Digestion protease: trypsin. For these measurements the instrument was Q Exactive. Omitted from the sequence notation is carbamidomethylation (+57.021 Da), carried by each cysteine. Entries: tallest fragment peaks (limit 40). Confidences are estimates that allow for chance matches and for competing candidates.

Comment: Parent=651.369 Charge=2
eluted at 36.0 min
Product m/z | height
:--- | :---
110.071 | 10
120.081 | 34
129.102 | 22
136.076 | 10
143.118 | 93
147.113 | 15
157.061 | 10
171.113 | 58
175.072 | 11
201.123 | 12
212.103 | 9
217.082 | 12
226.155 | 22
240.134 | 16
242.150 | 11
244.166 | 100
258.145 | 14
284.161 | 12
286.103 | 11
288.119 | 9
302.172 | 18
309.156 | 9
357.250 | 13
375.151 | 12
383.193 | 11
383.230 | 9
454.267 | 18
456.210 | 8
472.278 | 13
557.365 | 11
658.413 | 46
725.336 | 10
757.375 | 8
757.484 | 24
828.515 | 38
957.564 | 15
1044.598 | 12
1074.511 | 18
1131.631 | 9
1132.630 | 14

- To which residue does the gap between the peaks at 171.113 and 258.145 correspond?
  The difference is 87.032, which corresponds to serine (S), residue mass 87.032.

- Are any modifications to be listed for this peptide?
  Negative.

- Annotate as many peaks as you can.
  y1 +K = 147.113; y2 +P = 244.166; y3 +L = 357.250; y5 +SL = 557.365; y6 +T = 658.413; y7 +V = 757.484; y8 +A = 828.515; y9 +E = 957.564; y10 +S = 1044.598; y11 +S = 1131.631; b2 +GL = 171.113; b3 +S = 258.145; y1-H2O = 129.102; y2-H2O = 226.155; b3-H2O = 240.134; b5-H2O = 456.210; a2 = 143.118; int. SS-H2O = 157.061; int. SS = 175.072; int. LS = 201.123; int. SE = 217.082; int. TSL-H2O = 284.161; int. SEA = 288.119; int. TSL = 302.172; int. SSEA = 375.151

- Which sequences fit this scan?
  GLSSEAVTSLLPK
Assignment confidence: almost certain, 99%

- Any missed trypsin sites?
  None.

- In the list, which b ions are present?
  b2 and b3.

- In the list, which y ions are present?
  y1, y2, y3, y5, y6, y7, y8, y9, y10 and y11.